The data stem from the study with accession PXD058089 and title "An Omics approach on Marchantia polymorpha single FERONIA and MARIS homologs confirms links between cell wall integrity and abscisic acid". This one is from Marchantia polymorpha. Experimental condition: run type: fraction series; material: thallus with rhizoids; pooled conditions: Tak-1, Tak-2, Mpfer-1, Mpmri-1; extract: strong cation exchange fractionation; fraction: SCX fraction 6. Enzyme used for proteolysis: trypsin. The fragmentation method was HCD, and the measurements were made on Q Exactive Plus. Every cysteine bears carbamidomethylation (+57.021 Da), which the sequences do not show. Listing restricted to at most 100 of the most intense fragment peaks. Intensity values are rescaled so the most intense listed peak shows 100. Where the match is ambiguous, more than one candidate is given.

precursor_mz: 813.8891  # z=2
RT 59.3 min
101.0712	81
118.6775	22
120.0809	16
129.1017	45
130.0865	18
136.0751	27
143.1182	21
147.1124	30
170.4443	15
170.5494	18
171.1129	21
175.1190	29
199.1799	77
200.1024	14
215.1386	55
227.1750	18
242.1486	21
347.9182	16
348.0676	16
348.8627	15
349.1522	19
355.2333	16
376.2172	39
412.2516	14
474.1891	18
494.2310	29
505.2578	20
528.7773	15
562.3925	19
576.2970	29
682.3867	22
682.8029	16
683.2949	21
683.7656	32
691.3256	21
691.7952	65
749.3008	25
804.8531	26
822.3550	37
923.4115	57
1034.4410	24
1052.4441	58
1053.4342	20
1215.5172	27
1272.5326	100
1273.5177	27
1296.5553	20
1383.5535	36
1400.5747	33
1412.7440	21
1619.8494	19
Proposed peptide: LLQGYETMDAETQK
Reliability: confident, 99%
Calculated monoisotopic mass: 1625.7607 Da
Mass error: +1.8 ppm
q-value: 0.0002
Neutral mass: 1625.764 Da
Order not fixed by the main ion series: T12-Q13
What each peak is: 147.1124: y1+, 376.2172: y3+, 505.2578: y4+, 576.2970: y5+, 691.3256: y6+, 822.3550: y7+, 923.4115: y8+, 1052.4441: y9+, 1215.5172: y10+, 1272.5326: y11+, 1400.5747: y12+, 227.1750: b2+, 355.2333: b3+, 412.2516: b4+, 129.1017: y1-H2O+, 130.0865: y1-NH3+, 1383.5535: y12-NH3+, 691.7952: y12-H2O++, 1034.4410: b9-NH3+, 199.1799: a2+, 242.1486: internal LQ, 349.1522: internal QGY, 101.0712: imm Q, 136.0751: imm Y